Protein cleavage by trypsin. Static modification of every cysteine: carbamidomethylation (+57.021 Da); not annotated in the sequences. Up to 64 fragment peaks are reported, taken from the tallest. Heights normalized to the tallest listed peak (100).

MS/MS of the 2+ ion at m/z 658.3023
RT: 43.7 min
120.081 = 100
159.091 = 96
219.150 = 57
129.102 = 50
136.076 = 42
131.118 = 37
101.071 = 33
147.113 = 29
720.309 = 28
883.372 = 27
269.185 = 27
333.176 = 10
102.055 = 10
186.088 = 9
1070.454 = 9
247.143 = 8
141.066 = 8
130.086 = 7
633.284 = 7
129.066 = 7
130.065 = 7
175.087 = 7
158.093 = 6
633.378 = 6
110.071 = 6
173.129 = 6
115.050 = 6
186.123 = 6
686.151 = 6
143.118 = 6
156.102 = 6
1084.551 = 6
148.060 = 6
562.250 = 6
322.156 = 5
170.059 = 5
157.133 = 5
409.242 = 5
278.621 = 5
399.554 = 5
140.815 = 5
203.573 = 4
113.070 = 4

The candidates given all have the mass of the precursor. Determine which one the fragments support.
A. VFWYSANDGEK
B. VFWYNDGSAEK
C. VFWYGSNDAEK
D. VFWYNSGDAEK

(A)

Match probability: 99%
Peak labels: 120.081: imm. F | 159.091: imm. W | 219.150: a2 | 129.102: y1-H2O | 136.076: imm. Y | 147.113: y1 | 720.309: y7 | 883.372: y8 | 333.176: y3 | 102.055: imm. E | 186.088: int(AN) | 247.143: b2 | 130.086: y1-NH3 | 633.284: y6 | 158.093: int(AN-CO) | 562.250: y5